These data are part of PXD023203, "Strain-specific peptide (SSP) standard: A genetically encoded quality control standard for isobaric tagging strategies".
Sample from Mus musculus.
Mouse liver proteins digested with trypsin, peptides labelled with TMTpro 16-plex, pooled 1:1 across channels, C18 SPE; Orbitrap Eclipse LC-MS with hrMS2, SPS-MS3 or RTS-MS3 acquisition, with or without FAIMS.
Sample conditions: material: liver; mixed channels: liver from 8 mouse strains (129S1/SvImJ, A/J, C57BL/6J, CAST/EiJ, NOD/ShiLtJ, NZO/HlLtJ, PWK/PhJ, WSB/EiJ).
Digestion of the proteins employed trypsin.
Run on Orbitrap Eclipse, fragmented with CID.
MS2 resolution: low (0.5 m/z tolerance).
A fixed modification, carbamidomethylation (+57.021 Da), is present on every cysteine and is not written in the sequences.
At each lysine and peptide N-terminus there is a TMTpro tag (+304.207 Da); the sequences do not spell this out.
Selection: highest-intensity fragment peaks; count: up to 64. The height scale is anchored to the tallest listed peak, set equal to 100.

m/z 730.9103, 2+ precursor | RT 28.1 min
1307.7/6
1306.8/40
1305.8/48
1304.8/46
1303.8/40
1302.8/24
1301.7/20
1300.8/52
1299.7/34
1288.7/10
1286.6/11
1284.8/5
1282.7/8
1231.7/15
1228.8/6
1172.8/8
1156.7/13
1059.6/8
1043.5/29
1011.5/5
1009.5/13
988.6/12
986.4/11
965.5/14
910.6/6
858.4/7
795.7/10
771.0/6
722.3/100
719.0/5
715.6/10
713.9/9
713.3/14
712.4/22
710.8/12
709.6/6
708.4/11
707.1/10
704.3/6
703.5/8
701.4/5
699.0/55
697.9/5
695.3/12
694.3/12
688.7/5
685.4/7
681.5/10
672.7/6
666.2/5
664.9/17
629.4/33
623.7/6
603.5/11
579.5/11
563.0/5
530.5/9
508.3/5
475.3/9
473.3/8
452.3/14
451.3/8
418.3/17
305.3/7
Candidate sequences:
  LGQEQQALNR, probability 99%
Chemical formula: C55[13C]7H106N18[15N]2O20; Matched intensity: 25%; Backbone bonds with an ion: 7 of 9; Source protein: Cingulin (Cgn, P59242); Species: Mus musculus; Measured neutral mass: 1459.806 Da
Matched peaks: b1 418.3 | y4 473.3 | b2 475.3 | b3 603.5 | y6-NH3 712.4 | precursor-H2O^2+ 722.3 | y7 858.4 | y8 986.4 | b6 988.6 | y9 1043.5 | b7 1059.6 | b8 1172.8 | b9 1286.6